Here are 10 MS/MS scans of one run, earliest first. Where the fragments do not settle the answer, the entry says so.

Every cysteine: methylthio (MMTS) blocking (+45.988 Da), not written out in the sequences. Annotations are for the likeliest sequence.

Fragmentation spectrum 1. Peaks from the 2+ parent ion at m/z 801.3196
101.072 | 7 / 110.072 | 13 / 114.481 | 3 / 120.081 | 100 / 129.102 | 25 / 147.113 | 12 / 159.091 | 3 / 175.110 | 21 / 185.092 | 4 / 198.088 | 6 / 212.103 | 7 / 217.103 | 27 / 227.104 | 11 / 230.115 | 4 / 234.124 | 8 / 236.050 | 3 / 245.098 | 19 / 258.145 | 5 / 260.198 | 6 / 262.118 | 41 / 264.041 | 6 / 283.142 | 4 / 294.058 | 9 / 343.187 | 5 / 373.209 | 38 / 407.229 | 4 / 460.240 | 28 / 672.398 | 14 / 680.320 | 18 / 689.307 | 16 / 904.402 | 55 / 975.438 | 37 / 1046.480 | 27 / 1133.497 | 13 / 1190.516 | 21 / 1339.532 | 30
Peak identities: 101.072 -> imm(Q); 120.081 -> imm(F); 129.102 -> y1-18; 147.113 -> y1; 185.092 -> internal-SP; 212.103 -> internal-SAA-18; 227.104 -> internal-PE; 230.115 -> internal-SAA; 234.124 -> a2; 258.145 -> y2-18; 262.118 -> b2; 294.058 -> internal-CGS; 373.209 -> y3; 460.240 -> y4; 689.307 -> y6; 904.402 -> y8; 975.438 -> y9; 1046.480 -> y10; 1133.497 -> y11; 1339.532 -> y13
Assignment: FNCGSAASQNDSPEK as its M+1 isotope (confident)
Intensity explained: 73%
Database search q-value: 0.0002
Observed mass: 1600.625 Da (M+1 peak)
Residues whose order the peaks leave open: F1-N2, C3-G4, S8-Q9, N10-D11, P13-E14

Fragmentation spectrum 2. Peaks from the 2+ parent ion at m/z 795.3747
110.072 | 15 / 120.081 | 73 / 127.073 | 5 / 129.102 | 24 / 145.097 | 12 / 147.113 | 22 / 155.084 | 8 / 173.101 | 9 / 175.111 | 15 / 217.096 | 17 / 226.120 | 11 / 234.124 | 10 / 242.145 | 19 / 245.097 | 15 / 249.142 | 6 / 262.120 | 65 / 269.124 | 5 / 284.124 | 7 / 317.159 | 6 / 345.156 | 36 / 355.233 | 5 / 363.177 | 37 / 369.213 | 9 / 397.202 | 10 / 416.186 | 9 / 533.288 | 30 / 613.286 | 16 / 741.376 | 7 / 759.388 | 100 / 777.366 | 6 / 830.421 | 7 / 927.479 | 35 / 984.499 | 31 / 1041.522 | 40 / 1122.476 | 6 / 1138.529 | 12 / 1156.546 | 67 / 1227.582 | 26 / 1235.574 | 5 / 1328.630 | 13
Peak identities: 120.081 -> imm(F); 129.102 -> y1-18; 147.113 -> y1; 226.120 -> internal-GPA; 234.124 -> a2; 262.120 -> b2; 284.124 -> internal-PEG; 345.156 -> b3-18; 533.288 -> y5; 613.286 -> internal-PEGITD; 741.376 -> y7-18; 759.388 -> y7; 830.421 -> y8; 927.479 -> y9; 984.499 -> y10; 1041.522 -> y11; 1138.529 -> y12-18; 1156.546 -> y12
Assignment: FNTAN[Deamidated]GGPAPEGITDK (confident)
Intensity explained: 70%
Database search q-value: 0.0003
Observed mass: 1588.735 Da
Residues whose order the peaks leave open: F1-N2, T3-A4, P10-E11, G12-D15

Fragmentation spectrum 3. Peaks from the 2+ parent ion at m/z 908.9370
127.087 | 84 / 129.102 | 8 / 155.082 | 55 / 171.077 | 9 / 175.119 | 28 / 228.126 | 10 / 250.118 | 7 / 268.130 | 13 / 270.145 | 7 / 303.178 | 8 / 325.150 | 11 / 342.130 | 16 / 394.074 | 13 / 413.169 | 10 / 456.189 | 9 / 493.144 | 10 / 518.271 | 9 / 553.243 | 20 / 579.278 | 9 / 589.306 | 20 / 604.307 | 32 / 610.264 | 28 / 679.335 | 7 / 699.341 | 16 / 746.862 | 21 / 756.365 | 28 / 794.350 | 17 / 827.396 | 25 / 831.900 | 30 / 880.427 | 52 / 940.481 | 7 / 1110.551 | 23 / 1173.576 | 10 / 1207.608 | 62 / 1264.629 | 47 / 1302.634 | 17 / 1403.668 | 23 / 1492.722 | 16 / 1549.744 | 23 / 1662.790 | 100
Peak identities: 127.087 -> a2; 155.082 -> b2; 171.077 -> internal-P[Oxidation]G; 175.119 -> y1; 250.118 -> b3-18; 268.130 -> b3; 303.178 -> y3; 325.150 -> b4; 456.189 -> internal-P[Oxidation]GPMG; 553.243 -> b6; 604.307 -> y13^2+; 610.264 -> b7; 699.341 -> y7; 746.862 -> y16^2+; 756.365 -> y8; 827.396 -> y9; 831.900 -> y18^2+; 880.427 -> y19^2+; 940.481 -> y10; 1110.551 -> y12; 1207.608 -> y13; 1264.629 -> y14; 1492.722 -> y16; 1549.744 -> y17; 1662.790 -> y18
Assignment: GPP[Oxidation]GPMGPP[Oxidation]GLAGPP[Oxidation]GEAGR (leaning)
Observed mass: 1815.859 Da

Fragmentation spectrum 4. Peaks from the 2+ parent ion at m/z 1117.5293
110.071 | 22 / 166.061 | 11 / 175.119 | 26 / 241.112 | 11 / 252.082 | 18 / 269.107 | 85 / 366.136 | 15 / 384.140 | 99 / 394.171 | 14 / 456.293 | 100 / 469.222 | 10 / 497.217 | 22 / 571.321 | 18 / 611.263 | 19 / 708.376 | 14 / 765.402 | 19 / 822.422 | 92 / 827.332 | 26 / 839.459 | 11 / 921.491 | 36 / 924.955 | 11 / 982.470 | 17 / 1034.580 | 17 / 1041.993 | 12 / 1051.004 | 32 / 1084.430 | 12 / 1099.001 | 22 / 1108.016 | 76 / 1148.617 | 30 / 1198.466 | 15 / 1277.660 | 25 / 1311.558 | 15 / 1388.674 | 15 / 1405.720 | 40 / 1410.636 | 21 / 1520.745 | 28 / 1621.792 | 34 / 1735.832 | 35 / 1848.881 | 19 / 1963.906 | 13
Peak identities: 110.071 -> imm(H); 175.119 -> y1; 241.112 -> a2; 269.107 -> b2; 384.140 -> b3; 456.293 -> y4; 469.222 -> a4; 497.217 -> b4; 571.321 -> y5; 611.263 -> b5; 708.376 -> y6; 765.402 -> y7; 822.422 -> y8; 827.332 -> b7; 921.491 -> y9; 924.955 -> y17^2+; 982.470 -> y18^2+; 1034.580 -> y10; 1041.993 -> y19-18^2+; 1051.004 -> y19^2+; 1084.430 -> b9; 1108.016 -> p-17^2+; 1148.617 -> y11; 1198.466 -> b10; 1277.660 -> y12; 1311.558 -> b11; 1388.674 -> y13-17; 1405.720 -> y13; 1410.636 -> b12; 1520.745 -> y14; 1621.792 -> y15; 1735.832 -> y16
Assignment: MHDLNTDQENLVGGHDAPIR as its M+2 isotope (confident)
Intensity explained: 89%
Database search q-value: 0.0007
Observed mass: 2233.044 Da (M+2 peak)
Residues whose order the peaks leave open: A17-I19

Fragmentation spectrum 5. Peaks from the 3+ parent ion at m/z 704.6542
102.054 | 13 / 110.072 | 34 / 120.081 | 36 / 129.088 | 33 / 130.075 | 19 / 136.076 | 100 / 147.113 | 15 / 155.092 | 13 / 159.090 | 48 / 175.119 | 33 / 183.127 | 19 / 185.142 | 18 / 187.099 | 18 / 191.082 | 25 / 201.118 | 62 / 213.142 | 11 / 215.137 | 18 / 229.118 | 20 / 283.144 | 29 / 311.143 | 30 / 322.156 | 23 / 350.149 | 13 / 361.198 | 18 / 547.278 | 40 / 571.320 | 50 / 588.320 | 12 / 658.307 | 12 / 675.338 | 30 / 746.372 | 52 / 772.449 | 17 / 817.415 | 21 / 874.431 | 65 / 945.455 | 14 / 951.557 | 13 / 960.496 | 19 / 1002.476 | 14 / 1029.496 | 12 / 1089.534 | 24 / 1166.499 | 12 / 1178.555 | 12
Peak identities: 102.054 -> imm(E); 110.072 -> imm(H); 120.081 -> imm(F); 136.076 -> imm(Y); 159.090 -> imm(W); 175.119 -> y1; 322.156 -> a2; 350.149 -> b2; 361.198 -> y2; 547.278 -> y3; 658.307 -> y4-17; 675.338 -> y4; 746.372 -> y5; 817.415 -> y6; 874.431 -> y7; 1002.476 -> y9; 1089.534 -> y10; 1166.499 -> b10
Assignment: YWFTHSAESGAGAAQWWR as its M+1 isotope (confident)
Intensity explained: 55%
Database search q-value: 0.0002
Taxon: Gallus gallus
Observed mass: 2110.941 Da (M+1 peak)
Residues whose order the peaks leave open: Y1-W2, F3-E8

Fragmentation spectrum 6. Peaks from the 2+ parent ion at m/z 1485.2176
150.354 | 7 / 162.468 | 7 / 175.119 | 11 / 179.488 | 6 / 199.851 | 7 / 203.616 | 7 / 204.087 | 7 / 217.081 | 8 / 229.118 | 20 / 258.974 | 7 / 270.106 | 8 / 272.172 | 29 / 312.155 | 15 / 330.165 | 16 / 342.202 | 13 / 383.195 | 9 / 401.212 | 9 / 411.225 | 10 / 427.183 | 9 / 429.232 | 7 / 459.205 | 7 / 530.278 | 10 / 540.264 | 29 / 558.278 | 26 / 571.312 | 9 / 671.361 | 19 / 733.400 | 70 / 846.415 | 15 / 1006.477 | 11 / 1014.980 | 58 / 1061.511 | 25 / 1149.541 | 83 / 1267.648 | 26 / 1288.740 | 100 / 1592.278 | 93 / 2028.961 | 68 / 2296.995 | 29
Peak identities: 175.119 -> y1; 217.081 -> internal-SE; 229.118 -> b2; 270.106 -> internal-PGD; 272.172 -> y2; 312.155 -> internal-ELS-18; 330.165 -> internal-ELS; 342.202 -> b3; 383.195 -> internal-IPGD; 401.212 -> y3; 411.225 -> b4-18; 429.232 -> b4; 459.205 -> internal-ELSE; 540.264 -> b5-18; 558.278 -> b5; 671.361 -> b6; 733.400 -> y6; 1006.477 -> y18-17^2+; 1014.980 -> y18^2+; 1149.541 -> y21^2+; 2028.961 -> y18
Assignment: VELSEIPGDPGSDYINASYIDGFKEPR as its M+1 isotope (fairly confident)
Intensity explained: 59%
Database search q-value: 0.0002
Observed mass: 2968.421 Da (M+1 peak)
Residues whose order the peaks leave open: V1-E2, P7-D9, P10-D21, G22-K24

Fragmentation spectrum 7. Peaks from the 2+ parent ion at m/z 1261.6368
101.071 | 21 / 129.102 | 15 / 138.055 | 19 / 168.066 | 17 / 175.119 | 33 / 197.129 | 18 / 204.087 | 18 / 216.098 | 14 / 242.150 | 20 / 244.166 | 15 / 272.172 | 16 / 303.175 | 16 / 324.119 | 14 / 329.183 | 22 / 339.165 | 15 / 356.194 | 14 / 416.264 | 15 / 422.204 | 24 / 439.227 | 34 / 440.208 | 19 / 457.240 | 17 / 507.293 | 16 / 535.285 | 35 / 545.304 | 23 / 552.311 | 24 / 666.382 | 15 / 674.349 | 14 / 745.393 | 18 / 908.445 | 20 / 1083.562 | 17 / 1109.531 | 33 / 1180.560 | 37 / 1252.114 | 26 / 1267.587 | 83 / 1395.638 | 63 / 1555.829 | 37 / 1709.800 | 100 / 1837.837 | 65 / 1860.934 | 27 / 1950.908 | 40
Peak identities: 101.071 -> a1; 175.119 -> y1; 216.098 -> internal-NT; 242.150 -> b2; 303.175 -> y2; 329.183 -> internal-LNT; 339.165 -> b3-17; 356.194 -> b3; 416.264 -> y3; 439.227 -> b4-18; 440.208 -> b4-17; 457.240 -> b4; 545.304 -> y4; 552.311 -> b5-18; 666.382 -> b6-17; 674.349 -> y5; 745.393 -> y6; 908.445 -> y7; 1109.531 -> y9; 1180.560 -> y10; 1252.114 -> p-17^2+; 1267.587 -> y11; 1395.638 -> y12; 1709.800 -> y15; 1837.837 -> y16
Assignment: QLNTLLQSNLQSANSYAEELQR as its M+2 isotope (fairly confident); QLNTLLQ[Deamidated]SNLQSANSYAEELQR as its M+1 isotope (doubtful)
Deamidation and a 13C precursor both add about 1 Da.
Intensity explained: 70%
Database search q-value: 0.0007
Observed mass: 2521.259 Da (M+2 peak)
Residues whose order the peaks leave open: Q1-L2, S8-L10, N14-S15

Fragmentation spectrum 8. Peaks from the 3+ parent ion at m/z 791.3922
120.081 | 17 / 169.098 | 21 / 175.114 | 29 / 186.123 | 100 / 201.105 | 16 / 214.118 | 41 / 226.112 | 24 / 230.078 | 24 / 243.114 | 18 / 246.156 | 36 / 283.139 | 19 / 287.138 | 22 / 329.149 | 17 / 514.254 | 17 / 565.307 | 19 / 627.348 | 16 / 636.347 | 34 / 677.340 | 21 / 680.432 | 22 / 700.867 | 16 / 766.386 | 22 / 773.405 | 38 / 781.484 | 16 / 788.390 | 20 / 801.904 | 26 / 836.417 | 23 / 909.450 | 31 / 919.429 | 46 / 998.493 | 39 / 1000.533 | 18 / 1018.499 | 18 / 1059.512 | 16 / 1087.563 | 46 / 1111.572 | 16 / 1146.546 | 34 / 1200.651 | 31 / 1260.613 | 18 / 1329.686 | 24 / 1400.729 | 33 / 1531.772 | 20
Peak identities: 246.156 -> y2; 627.348 -> b5; 677.340 -> b11^2+; 788.390 -> y7; 919.429 -> y8; 998.493 -> b8; 1018.499 -> y9; 1111.572 -> b9; 1146.546 -> y10
Assignment: RIDEINQELNQVMEQLGDAR as its M+1 isotope (fairly confident)
Intensity explained: 23%
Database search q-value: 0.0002
Taxon: Gallus gallus
Observed mass: 2371.155 Da (M+1 peak)
Residues whose order the peaks leave open: R1-I5, N6-E8, E14-D18, A19-R20

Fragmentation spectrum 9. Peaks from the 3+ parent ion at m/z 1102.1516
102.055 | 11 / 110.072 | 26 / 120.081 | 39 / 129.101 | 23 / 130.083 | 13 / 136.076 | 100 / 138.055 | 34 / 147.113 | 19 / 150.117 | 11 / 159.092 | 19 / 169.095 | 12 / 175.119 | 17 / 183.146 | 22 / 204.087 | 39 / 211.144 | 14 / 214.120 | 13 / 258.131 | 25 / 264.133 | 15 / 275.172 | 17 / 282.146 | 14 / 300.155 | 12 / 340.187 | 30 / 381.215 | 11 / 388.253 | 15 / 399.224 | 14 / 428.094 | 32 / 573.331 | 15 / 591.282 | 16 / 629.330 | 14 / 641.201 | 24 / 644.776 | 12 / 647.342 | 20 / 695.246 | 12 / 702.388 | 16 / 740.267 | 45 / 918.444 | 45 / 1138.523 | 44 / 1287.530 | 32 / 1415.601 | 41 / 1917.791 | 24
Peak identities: 102.055 -> imm(E); 120.081 -> imm(F); 129.101 -> y1-18; 136.076 -> imm(Y); 147.113 -> y1; 183.146 -> internal-PL-28; 211.144 -> internal-PL; 275.172 -> y2; 300.155 -> internal-PTT; 340.187 -> internal-PLE; 388.253 -> y3; 399.224 -> internal-VPTT; 428.094 -> b3; 573.331 -> y5; 641.201 -> b5; 647.342 -> internal-PTTVFT; 702.388 -> y6; 740.267 -> b6; 918.444 -> y8; 1138.523 -> y10; 1287.530 -> y11; 1415.601 -> y13
Assignment: CDYVNVPTTVFTPLEYGACGYSEENAIQK as its M+1 isotope (fairly confident)
Intensity explained: 66%
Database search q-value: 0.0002
Observed mass: 3303.433 Da (M+1 peak)
Residues whose order the peaks leave open: C1-Y3, V4-N5, P7-Y16, G17-A18, G20-Y21, S22-E23, N25-A26

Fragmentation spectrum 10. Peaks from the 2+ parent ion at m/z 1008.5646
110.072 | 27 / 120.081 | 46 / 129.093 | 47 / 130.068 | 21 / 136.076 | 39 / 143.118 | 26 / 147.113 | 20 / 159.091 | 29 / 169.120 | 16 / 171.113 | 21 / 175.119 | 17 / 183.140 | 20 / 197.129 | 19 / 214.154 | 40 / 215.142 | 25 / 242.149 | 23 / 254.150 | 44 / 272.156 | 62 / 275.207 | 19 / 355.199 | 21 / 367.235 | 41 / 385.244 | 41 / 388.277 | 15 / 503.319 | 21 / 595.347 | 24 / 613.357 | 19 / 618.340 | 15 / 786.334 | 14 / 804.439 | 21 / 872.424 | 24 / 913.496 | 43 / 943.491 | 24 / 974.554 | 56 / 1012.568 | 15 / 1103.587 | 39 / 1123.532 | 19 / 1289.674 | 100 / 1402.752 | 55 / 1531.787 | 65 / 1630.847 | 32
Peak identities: 143.118 -> a2; 147.113 -> y1; 159.091 -> imm(W); 171.113 -> b2; 254.150 -> b3-18; 272.156 -> b3; 275.207 -> y2; 367.235 -> b4-18; 385.244 -> b4; 503.319 -> y4; 595.347 -> b6-18; 613.357 -> b6; 618.340 -> y5; 804.439 -> y7; 974.554 -> y9; 1103.587 -> y10; 1289.674 -> y11; 1402.752 -> y12; 1531.787 -> y13; 1630.847 -> y14
Assignment: GLTLVEIWEGLSVDDIKK as its M+1 isotope (fairly confident)
Intensity explained: 59%
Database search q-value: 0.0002
Taxon: Gallus gallus
Observed mass: 2015.115 Da (M+1 peak)
Residues whose order the peaks leave open: G1-L2, G10-L11, S12-V13, D15-I16

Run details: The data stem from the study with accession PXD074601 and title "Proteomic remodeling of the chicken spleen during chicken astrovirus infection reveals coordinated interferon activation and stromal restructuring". The analysed material came from Gallus gallus. Sample details: strain: specific-pathogen-free White Leghorn; material: spleen; time: 4 days post-infection. Digested with trypsin. Spectra were acquired on Q Exactive.